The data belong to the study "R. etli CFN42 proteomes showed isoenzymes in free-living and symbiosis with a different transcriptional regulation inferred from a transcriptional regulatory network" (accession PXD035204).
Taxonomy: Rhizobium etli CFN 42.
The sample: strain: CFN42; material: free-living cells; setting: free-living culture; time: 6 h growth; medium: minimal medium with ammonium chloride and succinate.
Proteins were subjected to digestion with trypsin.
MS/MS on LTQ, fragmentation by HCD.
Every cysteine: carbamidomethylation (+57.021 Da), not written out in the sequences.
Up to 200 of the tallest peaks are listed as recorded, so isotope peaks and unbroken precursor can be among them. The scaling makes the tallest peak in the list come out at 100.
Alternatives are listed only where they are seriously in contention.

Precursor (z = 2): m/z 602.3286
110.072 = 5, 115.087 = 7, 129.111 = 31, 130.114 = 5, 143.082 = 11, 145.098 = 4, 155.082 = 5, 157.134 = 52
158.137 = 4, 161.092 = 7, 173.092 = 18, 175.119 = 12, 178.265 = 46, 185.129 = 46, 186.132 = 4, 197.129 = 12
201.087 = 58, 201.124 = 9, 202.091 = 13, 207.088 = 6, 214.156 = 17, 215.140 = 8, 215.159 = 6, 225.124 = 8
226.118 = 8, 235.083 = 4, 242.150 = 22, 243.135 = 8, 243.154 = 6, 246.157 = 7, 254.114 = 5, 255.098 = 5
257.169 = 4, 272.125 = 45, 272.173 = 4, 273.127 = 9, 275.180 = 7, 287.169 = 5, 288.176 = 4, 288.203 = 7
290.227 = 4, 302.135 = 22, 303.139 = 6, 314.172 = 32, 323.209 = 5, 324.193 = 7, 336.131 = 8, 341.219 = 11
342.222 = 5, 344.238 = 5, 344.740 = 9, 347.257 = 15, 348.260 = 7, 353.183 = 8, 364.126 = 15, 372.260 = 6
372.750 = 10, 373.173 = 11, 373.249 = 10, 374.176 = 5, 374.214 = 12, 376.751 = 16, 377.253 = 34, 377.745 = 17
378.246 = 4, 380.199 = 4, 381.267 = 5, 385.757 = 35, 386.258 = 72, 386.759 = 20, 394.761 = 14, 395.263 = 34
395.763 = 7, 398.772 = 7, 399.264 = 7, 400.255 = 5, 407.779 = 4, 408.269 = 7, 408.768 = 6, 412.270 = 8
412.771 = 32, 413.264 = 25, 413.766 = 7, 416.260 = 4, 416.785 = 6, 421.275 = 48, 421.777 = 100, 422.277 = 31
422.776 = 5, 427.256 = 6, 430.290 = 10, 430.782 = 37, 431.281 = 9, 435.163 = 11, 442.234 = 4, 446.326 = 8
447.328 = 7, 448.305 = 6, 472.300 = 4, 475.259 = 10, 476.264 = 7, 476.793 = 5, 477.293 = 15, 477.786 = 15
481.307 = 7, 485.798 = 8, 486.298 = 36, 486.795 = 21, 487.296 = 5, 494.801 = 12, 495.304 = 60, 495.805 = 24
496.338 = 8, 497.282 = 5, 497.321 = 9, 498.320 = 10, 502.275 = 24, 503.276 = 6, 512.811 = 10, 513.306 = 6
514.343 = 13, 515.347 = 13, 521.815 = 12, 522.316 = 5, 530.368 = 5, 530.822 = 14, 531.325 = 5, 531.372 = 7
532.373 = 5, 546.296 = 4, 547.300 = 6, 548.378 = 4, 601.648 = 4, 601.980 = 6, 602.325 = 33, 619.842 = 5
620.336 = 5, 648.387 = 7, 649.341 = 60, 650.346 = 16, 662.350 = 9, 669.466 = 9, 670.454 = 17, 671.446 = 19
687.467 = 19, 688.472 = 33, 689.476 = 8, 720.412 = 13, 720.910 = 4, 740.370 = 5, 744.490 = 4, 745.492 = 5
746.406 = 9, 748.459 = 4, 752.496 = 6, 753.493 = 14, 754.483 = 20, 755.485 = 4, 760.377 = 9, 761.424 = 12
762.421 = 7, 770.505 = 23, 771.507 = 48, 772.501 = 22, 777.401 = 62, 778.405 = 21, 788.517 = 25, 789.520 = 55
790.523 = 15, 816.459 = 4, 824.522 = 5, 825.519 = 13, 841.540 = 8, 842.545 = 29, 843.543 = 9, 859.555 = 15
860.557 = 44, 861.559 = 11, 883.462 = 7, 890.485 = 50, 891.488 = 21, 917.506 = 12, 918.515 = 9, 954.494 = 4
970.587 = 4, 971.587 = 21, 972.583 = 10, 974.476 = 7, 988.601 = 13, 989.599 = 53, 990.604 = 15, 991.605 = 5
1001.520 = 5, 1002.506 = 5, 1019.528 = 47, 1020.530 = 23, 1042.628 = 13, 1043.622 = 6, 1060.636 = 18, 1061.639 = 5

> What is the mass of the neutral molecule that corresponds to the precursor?
M = (m/z − 1.00728) × 2 = 1202.643 Da.

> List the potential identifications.
ALELQFQQAR 99%

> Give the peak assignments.
y1	175.12
y2	246.16
y3	374.21
y4	502.28
y5	649.34
y6	777.40
y7	890.49
y8	1019.53
b2	185.13
b3	314.17
b4	427.26
y6-NH3	760.38
y8-H2O	1001.52
y8-NH3	1002.51
a2	157.13
parent(2+)	602.33
a2 M+1	158.14
b2 M+1	186.13
y4 M+1	503.28
y5 M+1	650.35
y6 M+1	778.41
y7 M+1	891.49
y8 M+1	1020.53